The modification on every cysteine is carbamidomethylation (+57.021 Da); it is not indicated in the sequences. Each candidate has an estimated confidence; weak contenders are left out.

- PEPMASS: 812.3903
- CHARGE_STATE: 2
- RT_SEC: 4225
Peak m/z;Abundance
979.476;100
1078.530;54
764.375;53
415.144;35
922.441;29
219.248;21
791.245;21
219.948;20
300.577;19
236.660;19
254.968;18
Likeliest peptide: ESDTLVGGTPTSSTGSK
Posterior probability: 90%
Competing matches: n/a
Elemental formula: C65H110N18O30; Calculated mass: 1622.7635 Da; Precursor mass error: +1.6 ppm; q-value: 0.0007; Species: Physcomitrium patens; Precursor neutral mass: 1622.766 Da
Ions assigned:
979.476: y11
1078.530: y12
764.375: y8
415.144: b4-H2O
922.441: y10

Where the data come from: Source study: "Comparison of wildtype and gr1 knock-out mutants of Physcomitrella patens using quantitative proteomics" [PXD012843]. Source species: Physcomitrium patens. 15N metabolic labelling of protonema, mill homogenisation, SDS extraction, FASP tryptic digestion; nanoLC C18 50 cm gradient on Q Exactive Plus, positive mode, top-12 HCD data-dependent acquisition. Peptides were produced with trypsin as the protease. Fragmented using HCD.